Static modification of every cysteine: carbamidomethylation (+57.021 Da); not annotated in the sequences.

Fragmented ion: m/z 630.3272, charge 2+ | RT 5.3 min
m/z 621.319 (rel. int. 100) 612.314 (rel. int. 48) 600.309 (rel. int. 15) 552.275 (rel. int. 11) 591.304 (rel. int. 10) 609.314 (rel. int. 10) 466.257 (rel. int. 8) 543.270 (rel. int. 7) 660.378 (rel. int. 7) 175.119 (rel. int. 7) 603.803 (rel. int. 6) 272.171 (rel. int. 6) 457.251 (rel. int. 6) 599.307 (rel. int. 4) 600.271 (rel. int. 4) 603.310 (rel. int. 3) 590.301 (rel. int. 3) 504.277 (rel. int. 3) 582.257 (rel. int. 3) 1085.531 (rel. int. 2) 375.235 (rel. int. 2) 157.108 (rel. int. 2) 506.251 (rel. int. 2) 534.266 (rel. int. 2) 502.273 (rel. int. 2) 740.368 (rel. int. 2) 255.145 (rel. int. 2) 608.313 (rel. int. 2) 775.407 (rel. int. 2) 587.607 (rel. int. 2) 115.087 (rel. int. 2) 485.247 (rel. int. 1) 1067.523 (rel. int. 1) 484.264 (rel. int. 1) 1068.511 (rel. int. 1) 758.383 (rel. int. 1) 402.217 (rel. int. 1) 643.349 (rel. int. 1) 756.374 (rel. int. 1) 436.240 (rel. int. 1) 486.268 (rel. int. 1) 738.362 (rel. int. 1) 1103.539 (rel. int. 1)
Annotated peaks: y1 at 175.119; y3 at 375.235; y4 at 504.277; y5 at 660.378; y6 at 775.407; y7++ at 466.257; b5 at 485.247; b6 at 600.271; b7 at 756.374; b10 at 1085.531; b10++ at 543.270; y1-H2O at 157.108; y4-H2O at 486.268; y5-NH3 at 643.349; y6-NH3 at 758.383; y7-H2O++ at 457.251; b6-H2O at 582.257; b7-H2O at 738.362; b10-H2O at 1067.523; b10-NH3 at 1068.511; b10-H2O++ at 534.266; a2 at 115.087; precursor-H2O++ at 621.319
First choice: AAADRDRETVR
Match confidence: firm, 99%
Calculated monoisotopic mass: 1258.6378 Da | Bonds covered: 6 of 10 | Source protein: Atypical kinase COQ8A, mitochondrial (COQ8A, Q8NI60) | Measured neutral mass: 1258.640 Da | Order not fixed by the main ion series: A1-D4, T9-V10

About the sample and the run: In terms of species, the sample is from Homo sapiens. Digest: trypsin. The fragmentation method was HCD, and the measurements were made on Q Exactive.